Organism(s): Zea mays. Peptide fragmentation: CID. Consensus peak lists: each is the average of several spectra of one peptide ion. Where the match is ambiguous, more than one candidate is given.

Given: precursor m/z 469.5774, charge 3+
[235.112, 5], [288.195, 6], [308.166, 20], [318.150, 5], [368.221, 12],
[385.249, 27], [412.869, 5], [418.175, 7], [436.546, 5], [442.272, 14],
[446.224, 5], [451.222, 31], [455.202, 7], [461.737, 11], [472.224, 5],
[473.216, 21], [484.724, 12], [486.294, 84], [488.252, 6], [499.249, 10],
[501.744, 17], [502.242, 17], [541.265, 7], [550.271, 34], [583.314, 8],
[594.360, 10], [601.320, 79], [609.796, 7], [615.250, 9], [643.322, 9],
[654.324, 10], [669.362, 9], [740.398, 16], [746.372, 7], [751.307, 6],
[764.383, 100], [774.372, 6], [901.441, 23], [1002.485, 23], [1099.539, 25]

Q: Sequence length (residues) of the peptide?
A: Peptide length = 12 residues.

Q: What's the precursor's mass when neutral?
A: (m/z − 1.00728) × 3 = 1405.710 Da.

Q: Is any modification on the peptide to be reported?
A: No, none to report.

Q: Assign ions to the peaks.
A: y2 at 288.195, y3 at 385.249, y4 at 486.294, y5 at 601.320, y6 at 764.383, y7 at 901.441, y7²⁺ at 451.222, y8 at 1002.485, y8²⁺ at 501.744, y9 at 1099.539, y9²⁺ at 550.271, y10³⁺ at 412.869, y11²⁺ at 654.324, y11³⁺ at 436.546, b3 at 308.166, b6 at 643.322, y3-NH3 at 368.221, y5-H2O at 583.314, y6-H2O at 746.372, y9-H2O²⁺ at 541.265, y10-H2O²⁺ at 609.796, b5-H2O at 488.252, HP internal at 235.112, HPTH internal at 473.216, y8²⁺ iso1 at 502.242

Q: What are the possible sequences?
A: VAHPTHYDTPLR
Match probability: 99%